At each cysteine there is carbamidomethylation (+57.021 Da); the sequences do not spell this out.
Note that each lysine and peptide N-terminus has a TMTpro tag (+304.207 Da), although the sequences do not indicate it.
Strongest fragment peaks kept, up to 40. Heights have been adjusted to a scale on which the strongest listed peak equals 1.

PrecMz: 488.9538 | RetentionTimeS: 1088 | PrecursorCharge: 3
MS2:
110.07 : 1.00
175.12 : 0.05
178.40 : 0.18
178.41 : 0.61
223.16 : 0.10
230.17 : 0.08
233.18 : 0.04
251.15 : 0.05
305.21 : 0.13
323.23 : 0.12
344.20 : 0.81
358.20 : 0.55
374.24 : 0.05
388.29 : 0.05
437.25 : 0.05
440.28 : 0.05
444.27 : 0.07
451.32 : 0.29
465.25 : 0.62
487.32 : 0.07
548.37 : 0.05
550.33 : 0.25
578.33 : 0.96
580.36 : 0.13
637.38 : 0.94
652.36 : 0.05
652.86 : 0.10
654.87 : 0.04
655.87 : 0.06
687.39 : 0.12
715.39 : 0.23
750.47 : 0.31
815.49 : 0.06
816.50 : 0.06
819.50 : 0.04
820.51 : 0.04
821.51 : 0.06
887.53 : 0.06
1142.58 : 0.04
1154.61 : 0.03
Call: CIHIGEK
Est. probability: 99%
Modifications: only the fixed ones | Elemental formula: C52[13C]14H111N13[15N]4O17S | Monoisotopic mass: 1463.8416 Da | Share of listed intensity explained: 68% | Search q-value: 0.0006 | Protein match: Protein Tob1 (TOB1, P50616) | Precursor neutral mass: 1463.840 Da
Identified fragments:
110.07 immonium H
578.33 b2
637.38 y3
465.25 b1
358.20 b3²⁺
750.47 y4
451.32 y1
550.33 a2
715.39 b3
580.36 y2
305.21 whole tag
687.39 a3
223.16 IH-CO internal
444.27 y5²⁺
887.53 y5
251.15 IH internal
437.25 a1

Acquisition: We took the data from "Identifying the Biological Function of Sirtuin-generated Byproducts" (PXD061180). Sample origin: Homo sapiens. The digesting enzyme was trypsin. The instrument was Orbitrap Fusion Lumos, and the fragmentation method was HCD.